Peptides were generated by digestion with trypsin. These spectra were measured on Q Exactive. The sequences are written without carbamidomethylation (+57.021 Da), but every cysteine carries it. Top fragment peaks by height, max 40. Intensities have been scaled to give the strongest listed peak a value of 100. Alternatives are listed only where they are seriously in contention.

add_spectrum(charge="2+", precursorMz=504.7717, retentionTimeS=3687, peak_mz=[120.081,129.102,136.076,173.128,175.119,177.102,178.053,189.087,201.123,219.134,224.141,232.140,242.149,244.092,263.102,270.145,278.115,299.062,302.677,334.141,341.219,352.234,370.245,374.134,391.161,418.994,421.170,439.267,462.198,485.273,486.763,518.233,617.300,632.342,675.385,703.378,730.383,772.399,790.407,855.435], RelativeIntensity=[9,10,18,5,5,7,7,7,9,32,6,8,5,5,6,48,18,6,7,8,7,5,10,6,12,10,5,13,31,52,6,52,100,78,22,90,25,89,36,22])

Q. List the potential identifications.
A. KLQDFASTV - 99%

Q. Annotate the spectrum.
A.
ion	m/z
Imm-F	120.081
internal ST	189.087
y2-H2O	201.123
y2	219.134
internal LQ	242.149
internal QD	244.092
internal DF	263.102
internal DFA	334.141
b3-H2O	352.234
b3	370.245
internal QDF	391.161
internal DFAS	421.170
internal QDFA	462.198
b4	485.273
b5	632.342
a6	675.385
b6	703.378
b7-H2O	772.399
b7	790.407

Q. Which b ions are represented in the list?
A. b3, b4, b5, b6 and b7.

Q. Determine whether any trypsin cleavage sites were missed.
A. 1 skipped, after K1.

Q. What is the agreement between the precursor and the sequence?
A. Computed m/z 504.7717, giving +0.1 ppm error.

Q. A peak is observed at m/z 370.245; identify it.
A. Ion b3 is the peak at m/z 370.245: the first 3 residues (KLQ), charge 1+.